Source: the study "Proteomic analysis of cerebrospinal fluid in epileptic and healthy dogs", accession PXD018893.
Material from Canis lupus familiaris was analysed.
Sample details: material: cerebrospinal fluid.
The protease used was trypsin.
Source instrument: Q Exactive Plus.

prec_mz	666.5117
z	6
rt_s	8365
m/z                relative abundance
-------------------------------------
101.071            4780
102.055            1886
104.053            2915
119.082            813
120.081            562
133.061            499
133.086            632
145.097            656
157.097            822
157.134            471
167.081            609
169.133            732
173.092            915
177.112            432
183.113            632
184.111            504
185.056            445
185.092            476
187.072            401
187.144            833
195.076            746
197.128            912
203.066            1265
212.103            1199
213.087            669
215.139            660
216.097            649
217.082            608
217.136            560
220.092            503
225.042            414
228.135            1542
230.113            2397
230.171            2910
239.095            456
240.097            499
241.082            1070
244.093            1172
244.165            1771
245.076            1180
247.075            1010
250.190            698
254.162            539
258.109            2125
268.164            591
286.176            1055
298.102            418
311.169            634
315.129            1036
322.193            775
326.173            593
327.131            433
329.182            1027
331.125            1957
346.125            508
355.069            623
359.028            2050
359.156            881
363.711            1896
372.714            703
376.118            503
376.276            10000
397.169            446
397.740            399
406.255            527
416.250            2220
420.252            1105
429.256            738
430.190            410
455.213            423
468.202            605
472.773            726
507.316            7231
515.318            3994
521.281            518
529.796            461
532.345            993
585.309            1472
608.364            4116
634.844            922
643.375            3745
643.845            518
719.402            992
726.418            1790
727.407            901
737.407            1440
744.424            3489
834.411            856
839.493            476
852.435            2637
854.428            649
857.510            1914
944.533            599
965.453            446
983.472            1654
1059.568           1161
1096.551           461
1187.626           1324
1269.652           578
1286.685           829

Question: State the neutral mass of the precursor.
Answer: Applying (m/z − 1.00728) × 6 yields 3993.027 Da.

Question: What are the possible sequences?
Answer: [TMT6plex]-WVQTLSDQVQEGVLNTQVTQELTALMDETMK[TMT6plex] - probable

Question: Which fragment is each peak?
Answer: 101.07 -> immonium Q, 102.06 -> immonium E, 104.05 -> immonium M, 145.10 -> TA-CO internal, 157.10 -> GV internal, 173.09 -> TA internal, 185.06 -> SD-H2O internal, 187.07 -> EG internal, 187.14 -> TL-CO internal, 197.13 -> TL-H2O internal, 203.07 -> SD internal, 212.10 -> QT-H2O internal, 215.14 -> TL internal, 216.10 -> NT internal, 217.08 -> DE-CO internal, 228.14 -> VQ internal, 230.11 -> QT internal, 230.17 -> tag ion, 240.10 -> QE-H2O internal, 244.09 -> DQ internal, 245.08 -> DE internal, 247.08 -> MD internal, 254.16 -> y2++, 258.11 -> QE internal, 268.16 -> LTA-H2O internal, 286.18 -> LTA internal, 311.17 -> VQT-H2O internal, 315.13 -> QEG internal, 329.18 -> VQT internal, 331.13 -> SDQ internal, 346.13 -> DET internal, 359.16 -> TQE internal, 376.12 -> MDE internal, 376.28 -> y1+, 416.25 -> b1+, 430.19 -> SDQV internal, 507.32 -> y2+, 515.32 -> b2+, 608.36 -> y3+, 643.38 -> b3+, 719.40 -> y4-H2O+, 726.42 -> b4-H2O+, 737.41 -> y4+, 744.42 -> b4+, 839.49 -> b5-H2O+, 852.44 -> y5+, 857.51 -> b5+, 944.53 -> b6+, 983.47 -> y6+, 1059.57 -> b7+, 1096.55 -> y7+, 1187.63 -> b8+, 1286.69 -> b9+

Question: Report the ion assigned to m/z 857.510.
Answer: m/z: 857.510 | Ion: b5+ | Description: the first 5 residues (WVQTL), charge 1+

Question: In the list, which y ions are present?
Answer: y1, y2, y3, y4, y5, y6 and y7.

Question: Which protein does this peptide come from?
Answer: Apolipoprotein E (APOE, P18649), residues 63 to 93 (shared; other genes: 1).